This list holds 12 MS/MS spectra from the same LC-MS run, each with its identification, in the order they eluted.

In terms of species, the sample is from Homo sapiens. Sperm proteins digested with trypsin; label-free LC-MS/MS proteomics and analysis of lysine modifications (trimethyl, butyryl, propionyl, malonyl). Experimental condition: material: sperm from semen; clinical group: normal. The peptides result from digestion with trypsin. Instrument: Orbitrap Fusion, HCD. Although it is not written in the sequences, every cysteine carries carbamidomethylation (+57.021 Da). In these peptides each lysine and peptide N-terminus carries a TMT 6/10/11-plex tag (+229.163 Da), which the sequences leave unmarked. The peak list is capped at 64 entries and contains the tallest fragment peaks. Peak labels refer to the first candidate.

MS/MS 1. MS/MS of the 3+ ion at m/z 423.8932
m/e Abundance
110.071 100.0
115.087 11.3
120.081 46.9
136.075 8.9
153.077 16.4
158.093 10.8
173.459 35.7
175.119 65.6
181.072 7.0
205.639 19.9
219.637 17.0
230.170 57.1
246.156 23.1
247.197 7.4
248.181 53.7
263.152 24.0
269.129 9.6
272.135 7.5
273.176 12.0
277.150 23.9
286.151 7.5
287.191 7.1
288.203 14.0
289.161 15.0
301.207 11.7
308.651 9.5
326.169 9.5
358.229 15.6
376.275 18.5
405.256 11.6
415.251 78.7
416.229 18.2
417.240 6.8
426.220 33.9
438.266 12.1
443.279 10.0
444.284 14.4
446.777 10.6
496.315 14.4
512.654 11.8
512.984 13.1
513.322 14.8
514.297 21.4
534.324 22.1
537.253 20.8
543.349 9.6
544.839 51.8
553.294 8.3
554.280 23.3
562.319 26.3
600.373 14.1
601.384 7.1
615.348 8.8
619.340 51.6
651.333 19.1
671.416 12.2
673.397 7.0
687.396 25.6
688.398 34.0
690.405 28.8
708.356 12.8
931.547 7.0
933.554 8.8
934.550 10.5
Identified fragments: 175.119: y1 +R | 289.161: y2 +N | 426.220: y3 +H | 554.280: y4 +Q | 651.333: y5 +P | 326.169: y5 2+ | 708.356: y6 +G | 287.191: b1 +G | 358.229: b2 +A | 415.251: b3 +G | 562.319: b4 +F | 619.340: b5 +G | 158.093: y1-NH3 | 272.135: y2-NH3 | 537.253: y4-NH3 | 269.129: y4-NH3 2+ | 534.324: a4 | 110.071: imm. H | 120.081: imm. F | 230.170: intact tag
Sequences that fit: {"GAGFGPQHNR": 0.99}
Mods: only the fixed ones | Theoretical neutral mass: 1268.6577 Da | Intensity explained: 47% | Bonds covered: 9 of 9 | Source protein: OCIA domain-containing protein 2 (OCIAD2, Q56VL3) | Species: Homo sapiens

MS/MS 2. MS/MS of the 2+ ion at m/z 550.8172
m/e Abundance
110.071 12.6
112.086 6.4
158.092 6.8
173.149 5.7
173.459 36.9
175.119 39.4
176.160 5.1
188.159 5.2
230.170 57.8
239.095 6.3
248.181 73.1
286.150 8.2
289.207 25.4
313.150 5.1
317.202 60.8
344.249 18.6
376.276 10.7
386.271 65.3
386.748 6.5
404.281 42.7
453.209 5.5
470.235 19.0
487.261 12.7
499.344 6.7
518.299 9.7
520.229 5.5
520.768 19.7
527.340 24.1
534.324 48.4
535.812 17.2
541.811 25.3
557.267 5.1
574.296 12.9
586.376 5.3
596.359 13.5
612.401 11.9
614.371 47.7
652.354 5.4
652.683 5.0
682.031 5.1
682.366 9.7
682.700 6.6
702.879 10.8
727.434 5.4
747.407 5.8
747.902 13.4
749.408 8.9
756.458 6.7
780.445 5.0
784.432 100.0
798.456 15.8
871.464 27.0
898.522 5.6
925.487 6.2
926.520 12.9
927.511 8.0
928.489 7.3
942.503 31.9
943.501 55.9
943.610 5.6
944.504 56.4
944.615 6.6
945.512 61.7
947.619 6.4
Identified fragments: 175.119: y1 +R | 487.261: y4 +PSQ | 574.296: y5 +S | 784.432: y7 +PI | 317.202: b1 +S | 527.340: b3 +PI | 614.371: b4 +S | 798.456: b6 +PS | 926.520: b7 +Q | 158.092: y1-NH3 | 286.150: y2-NH3 | 470.235: y4-NH3 | 557.267: y5-NH3 | 596.359: b4-H2O | 780.445: b6-H2O | 289.207: a1 | 499.344: a3 | 586.376: a4 | 898.522: a7 | 541.811: prec-H2O 2+ | 313.150: int PSQ | 112.086: imm. R-NH3 | 230.170: intact tag
Sequences that fit: {"SPISPSQR": 0.98}
Mods: only the fixed ones | Theoretical neutral mass: 1099.6189 Da | Intensity explained: 41% | Bonds covered: 5 of 7 | Source protein: Spermatogenesis-associated protein 31H1 (SPATA31H1, Q68DN1) | Species: Homo sapiens

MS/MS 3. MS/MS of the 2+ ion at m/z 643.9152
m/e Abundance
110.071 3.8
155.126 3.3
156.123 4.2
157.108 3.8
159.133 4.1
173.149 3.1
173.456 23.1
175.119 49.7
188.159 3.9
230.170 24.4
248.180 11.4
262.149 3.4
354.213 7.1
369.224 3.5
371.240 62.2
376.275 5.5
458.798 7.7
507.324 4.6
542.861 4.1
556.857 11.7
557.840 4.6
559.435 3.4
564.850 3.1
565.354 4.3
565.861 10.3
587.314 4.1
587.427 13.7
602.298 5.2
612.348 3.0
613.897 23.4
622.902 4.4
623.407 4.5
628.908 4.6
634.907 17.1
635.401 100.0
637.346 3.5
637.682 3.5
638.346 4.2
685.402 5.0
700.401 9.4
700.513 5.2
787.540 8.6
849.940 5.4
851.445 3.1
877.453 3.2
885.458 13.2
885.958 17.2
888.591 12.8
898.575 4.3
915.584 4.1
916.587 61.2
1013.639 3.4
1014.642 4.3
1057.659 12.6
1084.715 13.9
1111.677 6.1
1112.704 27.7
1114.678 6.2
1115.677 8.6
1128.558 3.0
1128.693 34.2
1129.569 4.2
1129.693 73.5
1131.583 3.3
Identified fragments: 175.119: y1 +R | 371.240: y3 +PV | 587.314: y5 +SE | 700.401: y6 +L | 587.427: b1 +K | 700.513: b2 +L | 787.540: b3 +S | 916.587: b4 +E | 458.798: b4 2+ | 1013.639: b5 +P | 507.324: b5 2+ | 1112.704: b6 +V | 556.857: b6 2+ | 157.108: y1-H2O | 354.213: y3-NH3 | 898.575: b4-H2O | 559.435: a1 | 888.591: a4 | 1084.715: a6 | 634.907: prec-H2O 2+ | 635.401: prec-NH3 2+ | 230.170: intact tag | 1014.642: b5 13C
Sequences that fit: {"KLSEPVR": 0.99}
Mods: only the fixed ones | Theoretical neutral mass: 1285.8124 Da | Intensity explained: 56% | Bonds covered: 6 of 6 | Source protein: Glutathione S-transferase C-terminal domain-containing protein (GSTCD, Q8NEC7) | Species: Homo sapiens

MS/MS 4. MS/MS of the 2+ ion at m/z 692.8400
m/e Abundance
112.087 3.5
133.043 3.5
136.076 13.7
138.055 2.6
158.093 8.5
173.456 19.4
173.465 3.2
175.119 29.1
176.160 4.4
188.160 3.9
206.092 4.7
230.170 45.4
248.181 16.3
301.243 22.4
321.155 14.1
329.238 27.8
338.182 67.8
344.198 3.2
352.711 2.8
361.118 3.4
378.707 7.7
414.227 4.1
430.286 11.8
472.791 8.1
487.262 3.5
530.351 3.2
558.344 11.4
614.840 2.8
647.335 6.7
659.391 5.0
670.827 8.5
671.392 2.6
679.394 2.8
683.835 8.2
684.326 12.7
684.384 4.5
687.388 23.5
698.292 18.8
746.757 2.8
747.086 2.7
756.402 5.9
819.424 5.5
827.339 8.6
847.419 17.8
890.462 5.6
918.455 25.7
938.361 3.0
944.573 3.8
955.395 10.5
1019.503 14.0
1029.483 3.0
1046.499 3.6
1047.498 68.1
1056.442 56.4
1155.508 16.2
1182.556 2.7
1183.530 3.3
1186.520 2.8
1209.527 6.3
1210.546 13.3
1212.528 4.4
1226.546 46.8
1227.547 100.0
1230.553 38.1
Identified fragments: 175.119: y1 +R | 338.182: y2 +Y | 698.292: y5 +CAE | 827.339: y6 +E | 955.395: y7 +Q | 1056.442: y8 +T | 329.238: b1 +V | 430.286: b2 +T | 558.344: b3 +Q | 687.388: b4 +E | 847.419: b5 +C | 918.455: b6 +A | 1047.498: b7 +E | 158.093: y1-NH3 | 321.155: y2-NH3 | 938.361: y7-NH3 | 1029.483: b7-H2O | 301.243: a1 | 530.351: a3 | 659.391: a4 | 819.424: a5 | 890.462: a6 | 1019.503: a7 | 683.835: prec-H2O 2+ | 684.326: prec-NH3 2+ | 361.118: int ECA | 112.087: imm. R-NH3 | 133.043: imm. C(cam) | 136.076: imm. Y | 230.170: intact tag
Sequences that fit: {"VTQECAEYR": 0.99}
Mods: only the fixed ones | Theoretical neutral mass: 1383.6656 Da | Intensity explained: 60% | Bonds covered: 8 of 8 | Source protein: Envoplakin (EVPL, Q92817) | Species: Homo sapiens

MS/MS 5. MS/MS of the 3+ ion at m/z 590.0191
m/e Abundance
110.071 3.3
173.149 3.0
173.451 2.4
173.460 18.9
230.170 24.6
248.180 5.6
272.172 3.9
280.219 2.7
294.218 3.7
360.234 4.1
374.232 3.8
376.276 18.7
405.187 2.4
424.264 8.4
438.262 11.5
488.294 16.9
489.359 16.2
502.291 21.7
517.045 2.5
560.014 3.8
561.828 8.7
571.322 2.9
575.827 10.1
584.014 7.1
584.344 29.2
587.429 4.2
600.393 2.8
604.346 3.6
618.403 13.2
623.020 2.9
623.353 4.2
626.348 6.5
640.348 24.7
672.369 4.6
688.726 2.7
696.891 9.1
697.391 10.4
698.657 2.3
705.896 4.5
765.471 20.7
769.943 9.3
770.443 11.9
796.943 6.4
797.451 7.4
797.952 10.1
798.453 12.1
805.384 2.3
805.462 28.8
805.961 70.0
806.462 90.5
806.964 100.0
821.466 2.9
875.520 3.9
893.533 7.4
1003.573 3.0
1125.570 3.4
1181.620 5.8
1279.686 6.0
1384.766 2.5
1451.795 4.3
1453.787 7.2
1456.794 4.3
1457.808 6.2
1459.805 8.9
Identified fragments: 376.276: y1 +K | 489.359: y2 +L | 618.403: y3 +E | 765.471: y4 +F | 893.533: y5 +Q | 1181.620: y7 +CQ | 587.429: b1 +K | 294.218: b1 2+ | 374.232: b2 2+ +C | 875.520: b3 +Q | 438.262: b3 2+ | 1003.573: b4 +Q | 502.291: b4 2+ | 575.827: b5 2+ +F | 1279.686: b6 +E | 640.348: b6 2+ | 696.891: b7 2+ +L | 600.393: y3-H2O | 584.014: prec-H2O 3+ | 584.344: prec-NH3 3+ | 230.170: intact tag | 697.391: b7 2+ 13C
Sequences that fit: {"KCQQFELK": 0.99}
Mods: only the fixed ones | Theoretical neutral mass: 1767.0322 Da | Intensity explained: 34% | Bonds covered: 7 of 7 | Source protein: Dynein axonemal heavy chain 17 (DNAH17, Q9UFH2) | Species: Homo sapiens

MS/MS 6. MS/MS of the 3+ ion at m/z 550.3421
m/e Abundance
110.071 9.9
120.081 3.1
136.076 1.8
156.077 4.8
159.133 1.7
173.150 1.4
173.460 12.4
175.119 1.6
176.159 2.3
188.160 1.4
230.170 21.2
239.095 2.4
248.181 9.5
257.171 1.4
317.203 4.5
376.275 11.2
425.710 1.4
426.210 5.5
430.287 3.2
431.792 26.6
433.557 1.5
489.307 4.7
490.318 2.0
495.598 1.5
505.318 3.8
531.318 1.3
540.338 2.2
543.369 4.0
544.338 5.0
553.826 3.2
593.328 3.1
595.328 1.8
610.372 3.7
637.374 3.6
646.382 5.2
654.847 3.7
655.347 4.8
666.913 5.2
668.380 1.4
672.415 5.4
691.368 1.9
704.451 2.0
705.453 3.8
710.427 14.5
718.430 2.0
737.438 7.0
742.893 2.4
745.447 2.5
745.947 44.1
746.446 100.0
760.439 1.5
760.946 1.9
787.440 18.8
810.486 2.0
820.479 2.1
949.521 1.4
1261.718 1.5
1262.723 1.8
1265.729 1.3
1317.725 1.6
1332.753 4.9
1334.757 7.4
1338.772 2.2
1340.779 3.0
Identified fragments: 376.275: y1 +K | 505.318: y2 +E | 431.792: y3 2+ +K | 489.307: y4 2+ +D | 553.826: y5 2+ +E | 610.372: y6 2+ +L | 666.913: y7 2+ +L | 317.203: b1 +S | 430.287: b2 +L | 543.369: b3 +L | 672.415: b4 +E | 787.440: b5 +D | 637.374: b7 2+ +KE | 544.338: prec-H2O 3+ | 230.170: intact tag
Sequences that fit: {"SLLEDKEK": 0.99}
Mods: only the fixed ones | Theoretical neutral mass: 1648.0016 Da | Intensity explained: 29% | Bonds covered: 7 of 7 | Source protein: Epidermal growth factor receptor kinase substrate 8-like protein 1 (EPS8L1, Q8TE68) | Species: Homo sapiens

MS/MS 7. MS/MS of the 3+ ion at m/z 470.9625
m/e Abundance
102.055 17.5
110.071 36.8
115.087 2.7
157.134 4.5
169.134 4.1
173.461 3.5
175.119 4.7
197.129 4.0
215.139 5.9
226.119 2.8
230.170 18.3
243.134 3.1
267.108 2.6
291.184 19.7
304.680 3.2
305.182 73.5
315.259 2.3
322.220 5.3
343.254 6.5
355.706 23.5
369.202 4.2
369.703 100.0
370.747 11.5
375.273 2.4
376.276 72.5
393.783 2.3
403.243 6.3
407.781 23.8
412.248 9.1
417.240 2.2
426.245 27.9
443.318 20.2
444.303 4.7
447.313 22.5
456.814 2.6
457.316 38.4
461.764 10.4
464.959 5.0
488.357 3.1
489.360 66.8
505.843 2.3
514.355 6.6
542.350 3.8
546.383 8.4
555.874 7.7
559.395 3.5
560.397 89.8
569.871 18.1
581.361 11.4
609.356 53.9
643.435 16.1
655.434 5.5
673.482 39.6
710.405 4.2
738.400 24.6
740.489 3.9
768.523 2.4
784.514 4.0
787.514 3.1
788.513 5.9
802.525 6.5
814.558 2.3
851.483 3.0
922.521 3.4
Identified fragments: 376.276: y1 +K | 489.360: y2 +I | 560.397: y3 +A | 673.482: y4 +L | 802.525: y5 +E | 343.254: b1 +L | 609.356: b3 +EH | 305.182: b3 2+ | 738.400: b4 +E | 369.703: b4 2+ | 851.483: b5 +L | 426.245: b5 2+ | 922.521: b6 +A | 461.764: b6 2+ | 784.514: y5-H2O | 417.240: b5-H2O 2+ | 315.259: a1 | 444.303: a2 | 581.361: a3 | 710.405: a4 | 464.959: prec-H2O 3+ | 215.139: int EL-CO | 243.134: int EL | 267.108: int EH | 102.055: imm. E | 110.071: imm. H | 230.170: intact tag
Sequences that fit: {"LEHELAIK": 0.99}
Mods: only the fixed ones | Theoretical neutral mass: 1409.8648 Da | Intensity explained: 69% | Bonds covered: 6 of 7 | Source protein: Tektin-5 (TEKT5, Q96M29) | Species: Homo sapiens

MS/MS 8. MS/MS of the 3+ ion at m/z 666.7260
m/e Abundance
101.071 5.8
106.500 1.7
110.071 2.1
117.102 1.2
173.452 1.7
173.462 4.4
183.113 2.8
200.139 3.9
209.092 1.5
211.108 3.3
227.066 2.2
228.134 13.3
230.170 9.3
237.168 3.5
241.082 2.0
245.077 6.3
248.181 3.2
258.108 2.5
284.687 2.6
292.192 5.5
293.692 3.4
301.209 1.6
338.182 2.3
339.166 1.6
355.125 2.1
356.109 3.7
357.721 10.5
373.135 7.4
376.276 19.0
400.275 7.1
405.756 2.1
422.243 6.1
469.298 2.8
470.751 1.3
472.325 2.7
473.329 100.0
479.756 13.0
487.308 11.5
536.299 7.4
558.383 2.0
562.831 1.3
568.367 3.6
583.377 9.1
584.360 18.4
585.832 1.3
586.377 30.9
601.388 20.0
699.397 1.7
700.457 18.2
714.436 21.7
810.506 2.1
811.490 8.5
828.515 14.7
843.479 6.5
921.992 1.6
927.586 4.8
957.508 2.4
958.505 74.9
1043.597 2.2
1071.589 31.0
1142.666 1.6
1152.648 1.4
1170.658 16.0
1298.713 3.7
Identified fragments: 376.276: y1 +K | 473.329: y2 +P | 237.168: y2 2+ | 601.388: y3 +Q | 700.457: y4 +V | 828.515: y5 +Q | 927.586: y6 +V | 301.209: b1 +A | 400.275: b2 +V | 487.308: b3 +S | 586.377: b4 +V | 714.436: b5 +Q | 843.479: b6 +E | 958.505: b7 +D | 1071.589: b8 +L | 1170.658: b9 +V | 1298.713: b10 +Q | 583.377: y3-H2O | 584.360: y3-NH3 | 811.490: y5-NH3 | 469.298: b3-H2O | 568.367: b4-H2O | 1152.648: b9-H2O | 558.383: a4 | 1043.597: a8 | 1142.666: a9 | 200.139: int VQ-CO | 227.066: int ED-H2O | 228.134: int VQ | 245.077: int ED | 258.108: int QE | 355.125: int QED-H2O | 373.135: int QED | 101.071: imm. Q | 230.170: intact tag
Sequences that fit: {"AVSVQEDLVQVQPK": 0.99}
Mods: only the fixed ones | Theoretical neutral mass: 1997.1563 Da | Intensity explained: 83% | Bonds covered: 13 of 13 | Source protein: Dynein axonemal heavy chain 8 (DNAH8, Q96JB1) | Species: Homo sapiens

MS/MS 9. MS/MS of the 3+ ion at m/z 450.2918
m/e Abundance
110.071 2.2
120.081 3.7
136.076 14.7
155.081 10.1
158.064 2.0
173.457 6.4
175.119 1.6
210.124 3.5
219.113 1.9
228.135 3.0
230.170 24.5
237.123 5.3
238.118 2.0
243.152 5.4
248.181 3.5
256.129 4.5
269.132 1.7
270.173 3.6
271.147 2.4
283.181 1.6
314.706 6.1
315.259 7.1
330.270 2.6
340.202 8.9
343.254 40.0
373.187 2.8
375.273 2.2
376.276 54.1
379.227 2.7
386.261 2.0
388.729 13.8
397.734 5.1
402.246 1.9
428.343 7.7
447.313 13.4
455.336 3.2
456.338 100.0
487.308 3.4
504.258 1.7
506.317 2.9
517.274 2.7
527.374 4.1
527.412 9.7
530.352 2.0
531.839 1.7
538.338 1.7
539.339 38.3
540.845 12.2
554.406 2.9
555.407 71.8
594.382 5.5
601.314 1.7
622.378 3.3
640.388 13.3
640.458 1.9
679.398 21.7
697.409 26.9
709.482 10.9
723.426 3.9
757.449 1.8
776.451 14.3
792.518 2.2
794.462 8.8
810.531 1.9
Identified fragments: 376.276: y1 +K | 539.339: y2 +Y | 270.173: y2 2+ | 640.388: y3 +T | 697.409: y4 +G | 794.462: y5 +P | 397.734: y5 2+ | 343.254: b1 +L | 456.338: b2 +L | 555.407: b3 +V | 709.482: b5 +PG | 810.531: b6 +T | 622.378: y3-H2O | 679.398: y4-H2O | 340.202: y4-H2O 2+ | 776.451: y5-H2O | 388.729: y5-H2O 2+ | 792.518: b6-H2O | 315.259: a1 | 428.343: a2 | 527.412: a3 | 155.081: int PG | 238.118: int PGT-H2O | 256.129: int PGT | 136.076: imm. Y | 230.170: intact tag
Sequences that fit: {"LLVPGTYK": 0.99}
Mods: only the fixed ones | Theoretical neutral mass: 1347.8532 Da | Intensity explained: 80% | Bonds covered: 7 of 7 | Source protein: Carboxypeptidase D (CPD, O75976) | Species: Homo sapiens

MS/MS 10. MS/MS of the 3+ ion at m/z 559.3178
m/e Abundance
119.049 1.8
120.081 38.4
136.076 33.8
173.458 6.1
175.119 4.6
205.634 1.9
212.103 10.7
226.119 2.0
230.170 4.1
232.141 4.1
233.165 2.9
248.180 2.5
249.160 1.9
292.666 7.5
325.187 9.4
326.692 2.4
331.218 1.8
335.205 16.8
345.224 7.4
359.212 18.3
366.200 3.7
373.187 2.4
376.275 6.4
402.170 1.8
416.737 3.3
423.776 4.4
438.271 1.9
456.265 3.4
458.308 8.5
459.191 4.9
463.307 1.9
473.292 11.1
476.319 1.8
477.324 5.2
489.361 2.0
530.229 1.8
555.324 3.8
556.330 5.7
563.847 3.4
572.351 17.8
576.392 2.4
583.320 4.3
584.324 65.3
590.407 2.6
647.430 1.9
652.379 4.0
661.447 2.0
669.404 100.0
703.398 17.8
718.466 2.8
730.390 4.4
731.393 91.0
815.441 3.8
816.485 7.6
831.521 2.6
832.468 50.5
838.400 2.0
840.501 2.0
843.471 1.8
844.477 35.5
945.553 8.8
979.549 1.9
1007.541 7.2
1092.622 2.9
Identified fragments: 175.119: y1 +R | 232.141: y2 +G | 345.224: y3 +I | 458.308: y4 +I | 572.351: y5 +N | 669.404: y6 +P | 335.205: y6 2+ | 832.468: y7 +Y | 416.737: y7 2+ | 945.553: y8 +I | 1092.622: y9 +F | 359.212: b1 +E | 456.265: b2 +P | 584.324: b3 +Q | 731.393: b4 +F | 844.477: b5 +I | 1007.541: b6 +Y | 555.324: y5-NH3 | 652.379: y6-NH3 | 326.692: y6-NH3 2+ | 815.441: y7-NH3 | 331.218: a1 | 556.330: a3 | 703.398: a4 | 816.485: a5 | 979.549: a6 | 212.103: int PN | 226.119: int PQ | 325.187: int PNI | 373.187: int PQF | 438.271: int PNII | 120.081: imm. F | 136.076: imm. Y | 230.170: intact tag
Sequences that fit: {"EPQFIYPNIIGR": 0.99}
Mods: only the fixed ones | Theoretical neutral mass: 1674.9296 Da | Intensity explained: 85% | Bonds covered: 11 of 11 | Source protein: Actin-related protein T3 (ACTRT3, Q9BYD9) | Species: Homo sapiens

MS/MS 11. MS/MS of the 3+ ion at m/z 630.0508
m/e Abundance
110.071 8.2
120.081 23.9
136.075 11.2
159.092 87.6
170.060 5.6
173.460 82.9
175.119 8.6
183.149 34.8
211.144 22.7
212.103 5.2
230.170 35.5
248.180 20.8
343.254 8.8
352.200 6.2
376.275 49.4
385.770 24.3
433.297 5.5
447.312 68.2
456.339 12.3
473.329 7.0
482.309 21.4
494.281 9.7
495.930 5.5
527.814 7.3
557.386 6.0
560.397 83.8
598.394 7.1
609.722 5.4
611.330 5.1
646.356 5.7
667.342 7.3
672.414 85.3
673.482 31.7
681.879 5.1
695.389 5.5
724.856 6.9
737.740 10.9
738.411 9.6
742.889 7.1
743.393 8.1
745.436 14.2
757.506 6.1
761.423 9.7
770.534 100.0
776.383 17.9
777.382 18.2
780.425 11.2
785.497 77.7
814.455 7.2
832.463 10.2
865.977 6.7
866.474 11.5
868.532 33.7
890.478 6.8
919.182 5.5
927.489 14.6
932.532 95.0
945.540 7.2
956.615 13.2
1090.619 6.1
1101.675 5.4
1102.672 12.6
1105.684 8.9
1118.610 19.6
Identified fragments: 376.275: y1 +K | 447.312: y2 +A | 560.397: y3 +I | 673.482: y4 +I | 770.534: y5 +P | 385.770: y5 2+ | 956.615: y6 +W | 343.254: b1 +I | 456.339: b2 +L | 557.386: b3 +T | 672.414: b4 +D | 785.497: b5 +I | 932.532: b6 +M[+15.9949] | 1118.610: b7 +W | 868.532: b6-CH4SO | 757.506: a5 | 1090.619: a7 | 183.149: int PI-CO | 211.144: int PI | 159.092: imm. W | 230.170: intact tag
Sequences that fit: {"ILTDIM[+15.9949]WPIIAK": 0.99}
Mods: oxidation on M6 | Theoretical neutral mass: 1887.1309 Da | Intensity explained: 65% | Bonds covered: 11 of 11 | Source protein: Bifunctional coenzyme A synthase (COASY, Q13057) | Species: Homo sapiens

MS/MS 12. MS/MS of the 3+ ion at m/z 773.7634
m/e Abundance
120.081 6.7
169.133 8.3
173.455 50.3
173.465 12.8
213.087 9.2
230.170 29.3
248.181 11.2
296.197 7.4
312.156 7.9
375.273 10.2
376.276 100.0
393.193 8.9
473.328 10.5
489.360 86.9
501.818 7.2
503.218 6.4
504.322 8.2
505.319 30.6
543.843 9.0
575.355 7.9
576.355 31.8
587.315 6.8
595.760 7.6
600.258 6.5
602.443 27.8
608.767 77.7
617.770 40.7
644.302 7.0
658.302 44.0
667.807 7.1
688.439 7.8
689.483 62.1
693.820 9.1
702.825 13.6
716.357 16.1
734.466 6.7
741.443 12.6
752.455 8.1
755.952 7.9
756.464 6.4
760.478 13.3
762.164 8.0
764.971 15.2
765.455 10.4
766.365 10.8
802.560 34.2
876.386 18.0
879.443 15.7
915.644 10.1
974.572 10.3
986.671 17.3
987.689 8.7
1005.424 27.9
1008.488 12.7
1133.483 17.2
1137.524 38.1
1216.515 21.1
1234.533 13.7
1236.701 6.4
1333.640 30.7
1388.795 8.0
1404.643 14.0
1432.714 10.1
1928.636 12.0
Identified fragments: 376.276: y1 +K | 489.360: y2 +L | 602.443: y3 +L | 689.483: y4 +S | 802.560: y5 +L | 915.644: y6 +L | 986.671: y7 +A | 587.315: b3 +GWN | 716.357: b4 +E | 876.386: b5 +C | 1005.424: b6 +E | 1133.483: b7 +Q | 1234.533: b8 +T | 1404.643: b10 +VA | 1216.515: b8-H2O | 230.170: intact tag
Sequences that fit: {"GWNECEQTVALLSLLK": 0.99}
Mods: only the fixed ones | Theoretical neutral mass: 2318.2710 Da | Intensity explained: 41% | Bonds covered: 13 of 15